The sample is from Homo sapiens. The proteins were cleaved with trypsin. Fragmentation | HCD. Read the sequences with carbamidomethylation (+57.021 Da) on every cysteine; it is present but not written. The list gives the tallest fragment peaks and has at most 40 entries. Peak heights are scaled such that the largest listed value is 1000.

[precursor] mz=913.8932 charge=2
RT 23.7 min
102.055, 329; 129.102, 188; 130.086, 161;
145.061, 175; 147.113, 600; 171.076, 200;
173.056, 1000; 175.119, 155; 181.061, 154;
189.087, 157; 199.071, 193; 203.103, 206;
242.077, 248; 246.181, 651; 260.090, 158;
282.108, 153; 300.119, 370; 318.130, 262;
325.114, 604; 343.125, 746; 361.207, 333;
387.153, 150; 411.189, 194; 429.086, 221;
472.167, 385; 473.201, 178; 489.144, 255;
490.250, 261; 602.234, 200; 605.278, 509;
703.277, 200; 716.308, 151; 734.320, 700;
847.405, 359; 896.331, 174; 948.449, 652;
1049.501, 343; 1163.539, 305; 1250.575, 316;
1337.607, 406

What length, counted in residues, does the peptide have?
Number of residues: 16.

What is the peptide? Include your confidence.
1. [Carbamyl]-ESTESSNTTIEDEDVK, probability 0.99

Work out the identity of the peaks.
147.11 is y1 | 246.18 is y2 | 361.21 is y3 | 490.25 is y4 | 605.28 is y5 | 734.32 is y6 | 847.41 is y7 | 948.45 is y8 | 1049.50 is y9 | 1163.54 is y10 | 1250.58 is y11 | 1337.61 is y12 | 173.06 is b1 | 260.09 is b2 | 129.10 is y1-H2O | 130.09 is y1-NH3 | 716.31 is y6-H2O | 242.08 is b2-H2O | 343.13 is b3-H2O | 472.17 is b4-H2O | 145.06 is a1 | 171.08 is int ST-H2O | 189.09 is int ST | 203.10 is int TT | 300.12 is int STE-H2O | 318.13 is int STE | 489.14 is int EDED | 102.06 is imm(E)

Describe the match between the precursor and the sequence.
theoretical_mz=913.8923; error=+0.9 ppm.